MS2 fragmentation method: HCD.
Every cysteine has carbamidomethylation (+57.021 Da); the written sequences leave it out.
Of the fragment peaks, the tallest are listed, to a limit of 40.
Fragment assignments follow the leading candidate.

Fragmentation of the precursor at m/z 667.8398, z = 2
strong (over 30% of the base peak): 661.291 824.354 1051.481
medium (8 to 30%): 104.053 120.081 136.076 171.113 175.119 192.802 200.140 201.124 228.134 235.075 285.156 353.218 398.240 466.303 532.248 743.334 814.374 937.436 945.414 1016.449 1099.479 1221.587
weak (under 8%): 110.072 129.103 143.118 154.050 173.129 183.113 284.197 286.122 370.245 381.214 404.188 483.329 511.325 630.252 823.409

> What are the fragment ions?
824.354 y6 | 1051.481 y8 | 661.291 y5 | 937.436 y7 | 398.240 b4 | 228.134 int LN | 175.119 y1 | 200.140 int LN-CO | 285.156 int GLN | 532.248 y4 | 171.113 b2 | 136.076 imm. Y | 1221.587 y10 | 284.197 b3 | 483.329 a5 | 511.325 b5 | 370.245 a4 | 381.214 b4-NH3 | 404.188 y3 | 143.118 a2

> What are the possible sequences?
LGLNIYEQNDR
ID confidence: firm, 99%

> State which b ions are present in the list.
b2, b3, b4 and b5.